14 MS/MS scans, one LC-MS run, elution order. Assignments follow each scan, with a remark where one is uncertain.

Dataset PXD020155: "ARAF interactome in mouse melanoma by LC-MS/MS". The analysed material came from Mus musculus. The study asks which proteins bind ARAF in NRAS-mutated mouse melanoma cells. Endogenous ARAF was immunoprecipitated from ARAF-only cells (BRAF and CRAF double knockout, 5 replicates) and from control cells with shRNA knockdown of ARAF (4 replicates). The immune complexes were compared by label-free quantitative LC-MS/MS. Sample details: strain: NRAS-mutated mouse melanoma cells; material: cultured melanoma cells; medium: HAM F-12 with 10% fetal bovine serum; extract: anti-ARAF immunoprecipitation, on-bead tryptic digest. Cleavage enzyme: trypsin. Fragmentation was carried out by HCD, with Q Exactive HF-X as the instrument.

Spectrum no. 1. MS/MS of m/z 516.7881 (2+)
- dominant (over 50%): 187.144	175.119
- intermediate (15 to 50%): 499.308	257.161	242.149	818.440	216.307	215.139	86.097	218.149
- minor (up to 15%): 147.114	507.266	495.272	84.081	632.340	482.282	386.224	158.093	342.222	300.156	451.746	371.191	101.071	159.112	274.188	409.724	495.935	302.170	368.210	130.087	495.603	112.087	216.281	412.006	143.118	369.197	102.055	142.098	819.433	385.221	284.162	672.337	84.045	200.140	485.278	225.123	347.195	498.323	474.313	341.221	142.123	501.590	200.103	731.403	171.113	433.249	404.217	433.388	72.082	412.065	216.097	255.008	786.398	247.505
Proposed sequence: TISVDGNKAK
Posterior probability: 99%
Could also be: -
Fragment assignments: 147.114 (y1+); 218.149 (y2+); 632.340 (y6+); 731.403 (y7+); 818.440 (y8+); 409.724 (y8++); 215.139 (b2+); 302.170 (b3+); 130.087 (y1-NH3+); 200.140 (y2-H2O+); 284.162 (b3-H2O+); 187.144 (a2+); 72.082 (Imm-V); 84.081 (Imm-K-NH3); 86.097 (Imm-L/I)

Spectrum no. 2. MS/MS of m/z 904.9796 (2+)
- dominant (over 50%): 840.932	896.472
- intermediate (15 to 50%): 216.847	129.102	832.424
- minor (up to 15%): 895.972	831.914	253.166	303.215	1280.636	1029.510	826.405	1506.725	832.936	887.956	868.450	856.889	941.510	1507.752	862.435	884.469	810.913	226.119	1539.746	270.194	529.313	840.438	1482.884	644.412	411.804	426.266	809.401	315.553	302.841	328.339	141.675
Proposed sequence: LRAFHNEAQVNPERK
Posterior probability: 90%
Could also be: -
Fragment assignments: 303.215 (y2+); 529.313 (y4+); 941.510 (y8+); 1539.746 (y13+); 270.194 (b2+); 868.450 (b7+); 1280.636 (b11+); 1506.725 (b13+); 831.914 (b14++); 129.102 (y1-H2O+); 253.166 (b2-NH3+); 840.438 (a7+); 895.972 (parent-H2O++); 896.472 (parent-NH3++)

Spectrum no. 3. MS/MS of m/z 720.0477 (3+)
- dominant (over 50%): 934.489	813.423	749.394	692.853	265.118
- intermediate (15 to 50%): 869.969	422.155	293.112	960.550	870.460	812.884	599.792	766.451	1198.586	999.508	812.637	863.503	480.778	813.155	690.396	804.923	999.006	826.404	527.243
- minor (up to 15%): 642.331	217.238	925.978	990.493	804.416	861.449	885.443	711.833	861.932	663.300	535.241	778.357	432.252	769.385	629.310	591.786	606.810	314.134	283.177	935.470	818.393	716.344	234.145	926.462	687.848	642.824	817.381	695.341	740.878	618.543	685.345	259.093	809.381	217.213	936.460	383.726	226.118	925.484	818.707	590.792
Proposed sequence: SRQKEQQPTDPPPPPTNLK
Posterior probability: 60%
Could also be: anything else (confidence 40%)
Fragment assignments: 766.451 (y7+); 383.726 (y7++); 863.503 (y8+); 432.252 (y8++); 960.550 (y9+); 480.778 (y9++); 885.443 (b7+); 1198.586 (b10+); 599.792 (b10++); 692.853 (y13-NH3++); 590.792 (b10-H2O++); 687.848 (b12-H2O++); 314.134 (internal PTD)

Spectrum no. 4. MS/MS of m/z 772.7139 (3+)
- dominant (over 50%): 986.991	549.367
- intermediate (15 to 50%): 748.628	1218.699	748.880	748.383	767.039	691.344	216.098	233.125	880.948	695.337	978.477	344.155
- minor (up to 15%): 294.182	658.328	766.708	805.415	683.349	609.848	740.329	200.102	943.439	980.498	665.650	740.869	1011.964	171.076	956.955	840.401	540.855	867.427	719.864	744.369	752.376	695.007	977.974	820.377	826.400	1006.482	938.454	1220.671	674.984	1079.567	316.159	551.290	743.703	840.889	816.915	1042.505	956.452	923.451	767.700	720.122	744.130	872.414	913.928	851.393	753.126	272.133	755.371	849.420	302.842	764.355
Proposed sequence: SGAQPDKESTVDRLSEQGHFK
Posterior probability: 90%
Could also be: -
Fragment assignments: 294.182 (y2+); 551.290 (y9++); 752.376 (y13++); 816.915 (y14++); 880.948 (y15++); 938.454 (y16++); 986.991 (y17++); 743.703 (y20+++); 216.098 (b3+); 344.155 (b4+); 943.439 (b18++); 1011.964 (b19++); 977.974 (y17-H2O++); 978.477 (y17-NH3++); 1042.505 (y18-NH3++); 316.159 (a4+); 766.708 (parent-H2O+++); 767.039 (parent-NH3+++)

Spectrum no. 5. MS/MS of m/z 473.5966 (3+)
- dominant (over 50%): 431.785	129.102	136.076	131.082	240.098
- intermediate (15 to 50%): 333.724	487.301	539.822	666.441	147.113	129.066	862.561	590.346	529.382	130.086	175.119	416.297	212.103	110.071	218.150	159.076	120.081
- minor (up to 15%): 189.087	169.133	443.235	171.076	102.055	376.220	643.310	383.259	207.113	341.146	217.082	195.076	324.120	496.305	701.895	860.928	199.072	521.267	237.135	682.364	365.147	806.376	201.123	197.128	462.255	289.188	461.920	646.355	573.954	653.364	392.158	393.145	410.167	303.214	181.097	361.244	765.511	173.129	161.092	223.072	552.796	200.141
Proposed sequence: [Gln->pyro-Glu]-QQTSEPVHILKR
Posterior probability: 99%
Could also be: -
Fragment assignments: 175.119 (y1+); 303.214 (y2+); 416.297 (y3+); 529.382 (y4+); 666.441 (y5+); 333.724 (y5++); 765.511 (y6+); 383.259 (y6++); 862.561 (y7+); 431.785 (y7++); 496.305 (y8++); 539.822 (y9++); 590.346 (y10++); 240.098 (b2+); 341.146 (b3+); 200.141 (y3-NH3++); 487.301 (y8-H2O++); 223.072 (b2-NH3+); 324.120 (b3-NH3+); 410.167 (b4-H2O+); 212.103 (a2+); 161.092 (internal TS-CO); 169.133 (internal PV-CO); 171.076 (internal TS-H2O); 189.087 (internal TS); 197.128 (internal PV); 199.072 (internal SE-H2O); 217.082 (internal SE); 237.135 (internal VH); 102.055 (Imm-E); 110.071 (Imm-H)

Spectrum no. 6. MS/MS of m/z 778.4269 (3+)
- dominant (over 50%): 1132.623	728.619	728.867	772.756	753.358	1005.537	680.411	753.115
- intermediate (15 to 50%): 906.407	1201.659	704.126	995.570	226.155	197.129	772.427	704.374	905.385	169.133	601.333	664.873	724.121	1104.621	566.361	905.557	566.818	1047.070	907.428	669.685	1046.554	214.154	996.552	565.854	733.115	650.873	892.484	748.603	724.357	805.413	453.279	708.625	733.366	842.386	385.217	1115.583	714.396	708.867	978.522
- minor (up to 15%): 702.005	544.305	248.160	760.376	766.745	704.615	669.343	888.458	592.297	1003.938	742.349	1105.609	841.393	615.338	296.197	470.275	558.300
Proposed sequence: QITNTRPLAHPVVTTATFHTK
Posterior probability: 99%
Could also be: -
Fragment assignments: 248.160 (y2+); 385.217 (y3+); 704.374 (y6+); 805.413 (y7+); 1005.537 (y9+); 1104.621 (y10+); 1201.659 (y11+); 601.333 (y11++); 1046.554 (y19++); 714.396 (b6+); 995.570 (b9+); 1132.623 (b10+); 566.818 (b10++); 615.338 (b11++); 664.873 (b12++); 888.458 (y8-H2O+); 978.522 (b9-NH3+); 1115.583 (b10-NH3+); 558.300 (b10-NH3++); 892.484 (b17-H2O++); 214.154 (a2+); 772.427 (parent-H2O+++); 772.756 (parent-NH3+++); 296.197 (internal PVV)

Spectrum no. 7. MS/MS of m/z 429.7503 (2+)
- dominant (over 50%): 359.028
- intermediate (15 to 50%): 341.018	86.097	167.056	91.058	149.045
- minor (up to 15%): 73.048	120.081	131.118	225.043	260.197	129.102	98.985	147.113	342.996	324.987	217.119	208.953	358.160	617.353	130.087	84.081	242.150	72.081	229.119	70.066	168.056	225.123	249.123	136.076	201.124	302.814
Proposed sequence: LQDLELK
Posterior probability: 75%
Could also be: QLDIELK (confidence 10%); anything else (confidence 15%)
Different peptides fit this precursor.
Fragment assignments (top candidate): 147.113 (y1+); 260.197 (y2+); 617.353 (y5+); 242.150 (b2+); 129.102 (y1-H2O+); 130.087 (y1-NH3+); 225.123 (b2-NH3+); 84.081 (Imm-K-NH3); 86.097 (Imm-L/I)

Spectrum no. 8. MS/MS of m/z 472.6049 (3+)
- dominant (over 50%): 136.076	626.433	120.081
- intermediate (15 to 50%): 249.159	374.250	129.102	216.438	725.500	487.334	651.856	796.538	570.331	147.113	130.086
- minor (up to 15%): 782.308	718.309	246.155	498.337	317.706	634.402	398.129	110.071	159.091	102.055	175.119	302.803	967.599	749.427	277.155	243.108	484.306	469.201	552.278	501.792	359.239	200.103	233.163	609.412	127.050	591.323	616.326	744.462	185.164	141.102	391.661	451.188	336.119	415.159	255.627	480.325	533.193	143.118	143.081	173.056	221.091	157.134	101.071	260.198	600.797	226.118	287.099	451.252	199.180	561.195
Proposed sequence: IYGDGNAVPRILK
Posterior probability: 99%
Could also be: -
Fragment assignments: 147.113 (y1+); 260.198 (y2+); 626.433 (y5+); 725.500 (y6+); 796.538 (y7+); 967.599 (y9+); 484.306 (y9++); 570.331 (y11++); 651.856 (y12++); 277.155 (b2+); 129.102 (y1-H2O+); 130.086 (y1-NH3+); 609.412 (y5-NH3+); 249.159 (a2+); 173.056 (internal GD); 221.091 (internal YG); 243.108 (internal GNA); 287.099 (internal DGN); 336.119 (internal YGD); 480.325 (internal PRIL); 136.076 (Imm-Y)
Probably co-isolated: SM[Oxidation]RFEDFLARK, 3+, precursor 472.57. Ions: 374.250 (y3+); 487.334 (y4+); 634.402 (y5+); 749.427 (y6+); 782.308 (b6+)

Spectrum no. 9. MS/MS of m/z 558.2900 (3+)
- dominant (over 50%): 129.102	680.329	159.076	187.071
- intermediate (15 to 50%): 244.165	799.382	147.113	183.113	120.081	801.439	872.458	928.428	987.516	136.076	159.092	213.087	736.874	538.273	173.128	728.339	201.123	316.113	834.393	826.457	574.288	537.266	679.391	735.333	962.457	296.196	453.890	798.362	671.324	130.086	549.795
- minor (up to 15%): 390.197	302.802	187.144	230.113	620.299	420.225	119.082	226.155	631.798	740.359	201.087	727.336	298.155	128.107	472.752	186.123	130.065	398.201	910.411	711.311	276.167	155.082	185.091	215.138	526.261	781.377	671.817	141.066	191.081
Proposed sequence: VTLPDGKQVDAESWK
Posterior probability: 99%
Could also be: -
Fragment assignments: 147.113 (y1+); 420.225 (y3+); 620.299 (y5+); 735.333 (y6+); 834.393 (y7+); 962.457 (y8+); 574.288 (y10++); 631.798 (y11++); 680.329 (y12++); 453.890 (y12+++); 736.874 (y13++); 201.123 (b2+); 129.102 (y1-H2O+); 130.086 (y1-NH3+); 537.266 (y9-NH3++); 671.324 (y12-H2O++); 671.817 (y12-NH3++); 183.113 (b2-H2O+); 296.196 (b3-H2O+); 173.128 (a2+); 316.113 (internal DAE); 398.201 (internal PDGK); 526.261 (internal PDGKQ); 159.092 (Imm-W)

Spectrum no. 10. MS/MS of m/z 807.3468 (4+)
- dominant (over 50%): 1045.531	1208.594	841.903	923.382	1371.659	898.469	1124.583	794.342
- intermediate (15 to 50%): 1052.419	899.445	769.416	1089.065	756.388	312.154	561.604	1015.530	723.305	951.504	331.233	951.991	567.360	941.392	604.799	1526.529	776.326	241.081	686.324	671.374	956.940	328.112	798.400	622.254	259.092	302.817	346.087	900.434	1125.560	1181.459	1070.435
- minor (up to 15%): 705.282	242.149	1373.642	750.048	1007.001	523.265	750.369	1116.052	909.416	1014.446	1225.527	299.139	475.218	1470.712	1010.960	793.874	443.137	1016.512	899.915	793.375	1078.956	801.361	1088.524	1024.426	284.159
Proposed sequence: ESASQHTAEEEDDDPDVYYFESDHVALK
Posterior probability: 99%
Could also be: -
Fragment assignments: 331.233 (y3+); 567.360 (y5+); 769.416 (y7+); 898.469 (y8+); 1045.531 (y9+); 523.265 (y9++); 1208.594 (y10+); 604.799 (y10++); 1371.659 (y11+); 686.324 (y11++); 1470.712 (y12+); 793.375 (y13++); 841.903 (y14++); 561.604 (y14+++); 956.940 (y16++); 1014.446 (y17++); 1078.956 (y18++); 941.392 (b9+); 1070.435 (b10+); 622.254 (b6-H2O+); 723.305 (b7-H2O+); 794.342 (b8-H2O+); 923.382 (b9-H2O+); 1052.419 (b10-H2O+); 1181.459 (b11-H2O+); 1526.529 (b14-H2O+); 241.081 (internal EE-H2O); 259.092 (internal EE); 312.154 (internal PDV); 328.112 (internal DDP); 346.087 (internal DDD); 443.137 (internal DDDP); 475.218 (internal PDVY); 793.874 (y13++ iso1)

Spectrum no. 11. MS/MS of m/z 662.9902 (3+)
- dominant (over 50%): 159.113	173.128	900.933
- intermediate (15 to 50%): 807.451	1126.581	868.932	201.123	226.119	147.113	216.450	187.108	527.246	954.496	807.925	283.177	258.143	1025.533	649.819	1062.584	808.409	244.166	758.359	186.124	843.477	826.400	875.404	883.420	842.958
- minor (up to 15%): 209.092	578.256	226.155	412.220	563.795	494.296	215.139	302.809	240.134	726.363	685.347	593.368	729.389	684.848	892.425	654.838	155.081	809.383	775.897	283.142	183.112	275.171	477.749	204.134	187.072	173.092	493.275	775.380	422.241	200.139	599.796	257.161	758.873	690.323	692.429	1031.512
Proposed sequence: SVGEVM[Oxidation]GIGRSFEEAFQK
Posterior probability: 90%
Could also be: -
Fragment assignments: 147.113 (y1+); 275.171 (y2+); 422.241 (y3+); 493.275 (y4+); 599.796 (y10++); 684.848 (y12++); 758.359 (y13++); 900.933 (y16++); 187.108 (b2+); 257.161 (y2-H2O+); 258.143 (y2-NH3+); 726.363 (y13-CH4SO++); 868.932 (y16-CH4SO++); 892.425 (y16-NH3++); 226.119 (b3-H2O+); 159.113 (a2+); 685.347 (y12++ iso1)
Probably co-isolated: TVTAM[Oxidation]DVVYALK, 2+, precursor 663.85. Ions: 201.123 (b2+); 494.296 (y4+); 593.368 (y5+); 692.429 (y6+); 954.496 (y8+); 1025.533 (y9+); 1126.581 (y10+)

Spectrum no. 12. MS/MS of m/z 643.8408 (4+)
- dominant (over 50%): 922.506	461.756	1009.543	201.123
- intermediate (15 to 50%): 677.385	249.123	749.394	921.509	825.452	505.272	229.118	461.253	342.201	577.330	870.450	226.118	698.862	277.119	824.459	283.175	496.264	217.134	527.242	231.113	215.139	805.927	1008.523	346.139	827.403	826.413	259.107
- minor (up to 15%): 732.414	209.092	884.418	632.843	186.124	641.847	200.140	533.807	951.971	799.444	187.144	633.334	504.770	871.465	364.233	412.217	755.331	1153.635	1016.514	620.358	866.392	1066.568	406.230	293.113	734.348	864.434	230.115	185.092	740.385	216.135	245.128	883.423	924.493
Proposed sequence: DLLVTGAYEITDQSGGAGGLRTHLK
Posterior probability: 90%
Could also be: -
Fragment assignments: 533.807 (y11++); 1153.635 (y12+); 577.330 (y12++); 698.862 (y14++); 749.394 (y15++); 805.927 (y16++); 870.450 (y17++); 951.971 (y18++); 229.118 (b2+); 342.201 (b3+); 632.843 (y13-NH3++); 740.385 (y15-H2O++); 201.123 (a2+)

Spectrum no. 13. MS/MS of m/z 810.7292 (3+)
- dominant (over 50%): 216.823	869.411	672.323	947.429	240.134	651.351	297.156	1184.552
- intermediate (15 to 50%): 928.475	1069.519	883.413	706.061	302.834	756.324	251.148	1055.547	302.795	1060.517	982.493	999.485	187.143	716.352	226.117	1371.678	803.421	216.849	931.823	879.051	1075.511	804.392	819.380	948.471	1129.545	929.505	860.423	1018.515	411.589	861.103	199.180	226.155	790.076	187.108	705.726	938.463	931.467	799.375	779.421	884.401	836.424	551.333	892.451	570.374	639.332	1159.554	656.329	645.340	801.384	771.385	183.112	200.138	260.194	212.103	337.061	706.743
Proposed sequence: KEEVADFQLSVDSLLEDNNHK
Posterior probability: 90%
Could also be: -
Fragment assignments: 756.324 (y6+); 869.411 (y7+); 982.493 (y8+); 1069.519 (y9+); 1184.552 (y10+); 672.323 (b6+); 819.380 (b7+); 947.429 (b8+); 1060.517 (b9+); 240.134 (b2-H2O+); 801.384 (b7-H2O+); 1129.545 (b10-H2O+)

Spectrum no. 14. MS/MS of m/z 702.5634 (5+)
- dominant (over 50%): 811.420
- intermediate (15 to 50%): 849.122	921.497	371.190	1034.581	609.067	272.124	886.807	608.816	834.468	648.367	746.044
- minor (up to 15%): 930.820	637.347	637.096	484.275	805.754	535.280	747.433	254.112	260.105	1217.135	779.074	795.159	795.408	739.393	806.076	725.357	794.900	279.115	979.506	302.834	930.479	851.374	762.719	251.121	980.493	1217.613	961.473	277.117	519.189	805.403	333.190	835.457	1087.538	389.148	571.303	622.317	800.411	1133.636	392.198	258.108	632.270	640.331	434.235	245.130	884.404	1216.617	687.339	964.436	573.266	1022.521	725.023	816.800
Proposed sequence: LAMQEFMILPVGASSFREAMRIGAEVYHNLK
Posterior probability: 90%
Could also be: -
Fragment assignments: 746.044 (y20+++); 779.074 (y21+++); 1216.617 (y22++); 811.420 (y22+++); 849.122 (y23+++); 886.807 (y24+++); 930.479 (y25+++); 979.506 (y26+++); 1022.521 (y27+++); 573.266 (b5+); 851.374 (b7+); 258.108 (internal GAE); 371.190 (internal IGAE); 389.148 (internal MQE); 392.198 (internal FMI); 930.820 (y25+++ iso1)